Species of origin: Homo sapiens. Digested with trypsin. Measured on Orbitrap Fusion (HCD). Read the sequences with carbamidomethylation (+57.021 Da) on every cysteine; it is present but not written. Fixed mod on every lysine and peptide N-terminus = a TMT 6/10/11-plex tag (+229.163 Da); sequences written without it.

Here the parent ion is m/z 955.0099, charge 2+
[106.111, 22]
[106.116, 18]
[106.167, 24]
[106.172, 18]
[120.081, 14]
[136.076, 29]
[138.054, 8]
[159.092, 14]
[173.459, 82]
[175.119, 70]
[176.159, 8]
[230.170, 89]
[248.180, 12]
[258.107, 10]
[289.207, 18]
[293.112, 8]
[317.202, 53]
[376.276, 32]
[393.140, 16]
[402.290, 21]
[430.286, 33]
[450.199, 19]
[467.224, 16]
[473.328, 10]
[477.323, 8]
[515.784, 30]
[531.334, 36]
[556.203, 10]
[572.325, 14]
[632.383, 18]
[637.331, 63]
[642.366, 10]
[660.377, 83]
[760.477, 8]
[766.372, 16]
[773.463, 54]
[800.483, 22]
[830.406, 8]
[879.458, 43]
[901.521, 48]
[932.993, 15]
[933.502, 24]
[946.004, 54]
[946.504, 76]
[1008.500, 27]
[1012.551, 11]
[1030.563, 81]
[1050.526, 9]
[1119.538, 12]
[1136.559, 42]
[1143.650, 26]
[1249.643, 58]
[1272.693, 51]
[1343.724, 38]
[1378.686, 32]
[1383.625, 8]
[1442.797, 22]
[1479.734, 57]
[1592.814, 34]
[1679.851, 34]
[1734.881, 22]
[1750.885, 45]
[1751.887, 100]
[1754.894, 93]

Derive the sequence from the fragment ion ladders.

The precursor ion (m/z 955.0099, charge 2+) has a neutral mass of 1908.005 Da.

y series from the C-terminal end, starting value H2O + H+ (19.018):
y1 175.119: +156.101 = R
y3 467.224: +292.105 = a gap that could be E + Y
y5 637.331: +170.107 = a gap that could be A + V, or G + L/I
y6 766.372: +129.041 = E
y7 879.458: +113.086 = L/I
y8 1008.500: +129.042 = E
y9 1136.559: +128.059 = Q
y10 1249.643: +113.084 = L/I
y11 1378.686: +129.043 = E
y12 1479.734: +101.048 = T
y13 1592.814: +113.080 = L/I
Mass difference, last y ion to MH+: 316.20 = S with the terminal +229.16

b series (read from the N-terminus; start 1.007, a proton):
b1 317.202: +316.195 = S with the terminal +229.16
b2 430.286: +113.084 = L/I
b3 531.334: +101.048 = T
b4 660.377: +129.043 = E
b5 773.463: +113.086 = L/I
b6 901.521: +128.058 = Q
b7 1030.563: +129.042 = E
b8 1143.650: +113.087 = L/I
b9 1272.693: +129.043 = E
b10 1343.724: +71.031 = A
b11 1442.797: +99.073 = V
The whole peptide (MH+ - H2O) lies 448.20 above the last b ion, matching residues left unassigned

The steps fix SLTELQELEAV{292.105}R, where a mass stands for residues that they leave open. Any L could be I.

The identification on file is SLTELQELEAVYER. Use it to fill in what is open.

292.105 Da is YE, whose residues add up to 292.106.
Total: 1908.004 Da calculated, 1908.005 Da from the precursor.

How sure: confident, 99%
Explained peaks:
mz,ion
230.170,cleaved tag
660.377,b4
1030.563,b7
946.504,precursor-NH3++
175.119,y1
637.331,y5
1249.643,y10
1479.734,y12
946.004,precursor-H2O++
773.463,b5
317.202,b1
1272.693,b9
901.521,b6
879.458,y7
1136.559,y9
1343.724,b10
531.334,b3
1592.814,y13
430.286,b2
1378.686,y11
136.076,Imm-Y
1008.500,y8
1143.650,b8
1442.797,b11
402.290,a2
450.199,y3-NH3
289.207,a1
632.383,a4
766.372,y6
467.224,y3
1119.538,y9-NH3
1012.551,b7-H2O
642.366,b4-H2O
258.107,int QE
293.112,int YE